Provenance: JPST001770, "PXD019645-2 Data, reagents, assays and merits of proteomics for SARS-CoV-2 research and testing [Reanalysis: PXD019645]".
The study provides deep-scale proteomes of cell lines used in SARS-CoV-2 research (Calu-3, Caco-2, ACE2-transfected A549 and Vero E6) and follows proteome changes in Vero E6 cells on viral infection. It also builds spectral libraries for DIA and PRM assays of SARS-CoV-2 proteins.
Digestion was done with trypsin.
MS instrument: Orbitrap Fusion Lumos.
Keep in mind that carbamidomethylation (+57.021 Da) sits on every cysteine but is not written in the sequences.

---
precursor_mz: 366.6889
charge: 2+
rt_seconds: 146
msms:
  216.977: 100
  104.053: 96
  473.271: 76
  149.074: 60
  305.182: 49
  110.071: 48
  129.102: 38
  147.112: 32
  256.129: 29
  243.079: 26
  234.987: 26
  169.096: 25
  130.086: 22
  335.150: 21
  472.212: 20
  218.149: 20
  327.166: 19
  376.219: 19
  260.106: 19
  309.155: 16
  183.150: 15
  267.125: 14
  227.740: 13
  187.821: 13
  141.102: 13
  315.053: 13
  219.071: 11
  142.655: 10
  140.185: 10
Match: MQPASAK (0.98)
Mods: none
Elemental formula: C30H53N9O10S
Calculated monoisotopic mass: 731.3636 Da
Error: -0.5 ppm
Intensity explained: 55%
Bonds covered: 5 of 6
Residues the ladder does not order: M1-Q2
Fragment ions: 104.053 -> immonium M; 129.102 -> y1-H2O; 130.086 -> y1-NH3; 141.102 -> int(PA-CO); 147.112 -> y1; 169.096 -> int(PA); 218.149 -> y2; 243.079 -> b2-NH3; 256.129 -> int(PAS); 260.106 -> b2; 305.182 -> y3; 327.166 -> int(PASA); 376.219 -> y4; 473.271 -> y5